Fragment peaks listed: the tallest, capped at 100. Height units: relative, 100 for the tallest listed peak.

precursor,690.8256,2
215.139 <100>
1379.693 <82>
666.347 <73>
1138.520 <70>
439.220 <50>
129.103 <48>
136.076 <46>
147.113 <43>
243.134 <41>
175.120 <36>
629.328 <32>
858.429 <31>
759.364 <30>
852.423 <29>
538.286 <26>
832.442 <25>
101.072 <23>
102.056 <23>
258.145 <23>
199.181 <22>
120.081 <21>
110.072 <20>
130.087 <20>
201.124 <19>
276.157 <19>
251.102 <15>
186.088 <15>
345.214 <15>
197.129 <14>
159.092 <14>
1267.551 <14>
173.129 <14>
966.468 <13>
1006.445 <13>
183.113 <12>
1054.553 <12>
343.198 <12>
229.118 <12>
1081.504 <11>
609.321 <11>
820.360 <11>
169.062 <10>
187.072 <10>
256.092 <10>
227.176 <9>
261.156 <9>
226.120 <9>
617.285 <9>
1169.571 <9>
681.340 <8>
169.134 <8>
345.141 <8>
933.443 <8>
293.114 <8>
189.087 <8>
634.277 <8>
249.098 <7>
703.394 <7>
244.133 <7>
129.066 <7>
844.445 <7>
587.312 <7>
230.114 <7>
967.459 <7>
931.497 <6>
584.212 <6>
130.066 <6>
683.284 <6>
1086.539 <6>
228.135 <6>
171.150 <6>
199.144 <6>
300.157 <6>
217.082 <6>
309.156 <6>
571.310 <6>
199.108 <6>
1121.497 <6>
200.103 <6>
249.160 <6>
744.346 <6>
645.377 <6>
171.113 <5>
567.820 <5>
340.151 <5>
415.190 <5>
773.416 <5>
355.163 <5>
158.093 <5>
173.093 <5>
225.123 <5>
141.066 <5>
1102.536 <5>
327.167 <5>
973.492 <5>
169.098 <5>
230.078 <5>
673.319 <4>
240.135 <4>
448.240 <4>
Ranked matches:
1. LEGDNWGAVYEK | 99%
Precursor mass error: +0.7 ppm
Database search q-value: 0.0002
From protein: Flagellar attachment zone protein 1 conserved domain-containing protein (1F7.250, Q586D0)
Species: Trypanosoma brucei
Stretches of unproven order: none
Fragment ions: 215.139 -> a2 | 666.347 -> y6 | 1138.520 -> y10 | 439.220 -> y3 | 129.103 -> y1-H2O | 136.076 -> Y immonium | 147.113 -> y1 | 243.134 -> b2 | 852.423 -> y7 | 538.286 -> y4 | 101.072 -> int GA-CO | 102.056 -> E immonium | 258.145 -> y2-H2O | 130.087 -> y1-NH3 | 276.157 -> y2 | 159.092 -> W immonium | 1267.551 -> y11 | 966.468 -> y8 | 1081.504 -> y9 | 609.321 -> y5 | 169.062 -> int EG-H2O | 187.072 -> int EG | 293.114 -> int YE | 634.277 -> y11²⁺ | 129.066 -> int GA | 228.135 -> int GAV | 300.157 -> b3 | 1121.497 -> y10-NH3 | 171.113 -> int AV | 415.190 -> b4 | 225.123 -> b2-H2O | 230.078 -> int DN

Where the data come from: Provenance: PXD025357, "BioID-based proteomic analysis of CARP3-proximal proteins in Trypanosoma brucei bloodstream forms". Organism(s): Trypanosoma brucei. The study asks which proteins lie close to the flagellar tip protein CARP3, which is needed for social motility and tsetse fly salivary gland colonization in Trypanosoma brucei. Sample details: material: cells; time: bloodstream form. Cleaved with trypsin. Mass spectrometer: Q Exactive. Charge deconvolution was applied to those fragments whose charge was readable.